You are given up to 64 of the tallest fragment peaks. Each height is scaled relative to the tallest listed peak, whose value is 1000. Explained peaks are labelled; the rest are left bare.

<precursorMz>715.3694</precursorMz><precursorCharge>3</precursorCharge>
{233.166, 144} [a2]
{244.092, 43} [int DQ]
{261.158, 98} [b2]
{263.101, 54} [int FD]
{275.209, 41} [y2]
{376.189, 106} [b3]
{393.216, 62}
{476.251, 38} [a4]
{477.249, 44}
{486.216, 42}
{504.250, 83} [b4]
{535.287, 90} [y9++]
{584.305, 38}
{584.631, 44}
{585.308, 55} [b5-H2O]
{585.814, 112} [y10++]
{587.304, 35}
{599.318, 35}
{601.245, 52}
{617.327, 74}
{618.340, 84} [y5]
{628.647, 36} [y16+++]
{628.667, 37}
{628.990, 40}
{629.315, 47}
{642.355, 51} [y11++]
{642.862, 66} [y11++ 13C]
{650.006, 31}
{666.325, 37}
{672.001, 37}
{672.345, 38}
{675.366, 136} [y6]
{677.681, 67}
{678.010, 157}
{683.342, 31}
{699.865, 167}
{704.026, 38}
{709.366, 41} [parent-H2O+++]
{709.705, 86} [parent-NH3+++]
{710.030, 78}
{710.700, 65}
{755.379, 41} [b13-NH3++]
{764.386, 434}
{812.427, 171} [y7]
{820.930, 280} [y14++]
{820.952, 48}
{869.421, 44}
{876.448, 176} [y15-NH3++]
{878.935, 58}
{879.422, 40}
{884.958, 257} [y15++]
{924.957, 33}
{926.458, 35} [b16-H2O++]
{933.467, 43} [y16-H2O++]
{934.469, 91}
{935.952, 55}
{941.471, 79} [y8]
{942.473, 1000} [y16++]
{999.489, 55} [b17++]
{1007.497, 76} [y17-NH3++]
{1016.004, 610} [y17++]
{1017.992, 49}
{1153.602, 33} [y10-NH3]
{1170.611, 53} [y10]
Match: IFDQVEEITKEHGDEVKK
Chance of being right: 99%
Other contenders: none in contention
Mods: none; Elemental formula: C94H150N24O33; Calculated monoisotopic mass: 2143.0797 Da; Backbone bonds with an ion: 13 of 17; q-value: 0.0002; Order taken from the database: V5-E7, D14-V16

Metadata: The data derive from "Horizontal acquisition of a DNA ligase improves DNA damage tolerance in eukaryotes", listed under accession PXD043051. Sample species: Adineta vaga. Sample details: material: whole animal soluble protein extract. Peptides were generated by digestion with trypsin. Mass spectrometer: timsTOF Pro.